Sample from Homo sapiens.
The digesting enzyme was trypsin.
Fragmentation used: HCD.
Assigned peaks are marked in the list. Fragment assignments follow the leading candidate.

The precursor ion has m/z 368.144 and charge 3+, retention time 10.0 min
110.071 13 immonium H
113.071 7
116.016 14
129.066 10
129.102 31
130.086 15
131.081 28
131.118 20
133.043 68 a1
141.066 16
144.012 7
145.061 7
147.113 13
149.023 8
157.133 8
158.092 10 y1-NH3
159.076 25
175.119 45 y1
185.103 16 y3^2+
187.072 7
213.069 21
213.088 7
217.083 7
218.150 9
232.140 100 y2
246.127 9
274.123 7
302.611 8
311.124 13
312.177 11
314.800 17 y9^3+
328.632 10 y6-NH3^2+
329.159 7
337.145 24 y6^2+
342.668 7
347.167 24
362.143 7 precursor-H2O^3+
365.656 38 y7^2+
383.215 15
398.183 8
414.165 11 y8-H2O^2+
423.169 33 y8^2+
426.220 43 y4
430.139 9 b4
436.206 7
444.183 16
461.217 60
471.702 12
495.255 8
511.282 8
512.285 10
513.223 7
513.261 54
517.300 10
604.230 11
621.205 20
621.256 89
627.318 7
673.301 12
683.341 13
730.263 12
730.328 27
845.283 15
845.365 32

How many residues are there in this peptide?
Residue count: 10.

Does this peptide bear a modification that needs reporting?
Yes, it bears carbamidomethylation on C1, deamidation on N3 and carbamidomethylation on C5.

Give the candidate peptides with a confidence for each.
C[+57.0215]PN[+0.9840]GC[+57.0215]SGHGR
Assignment confidence: 99%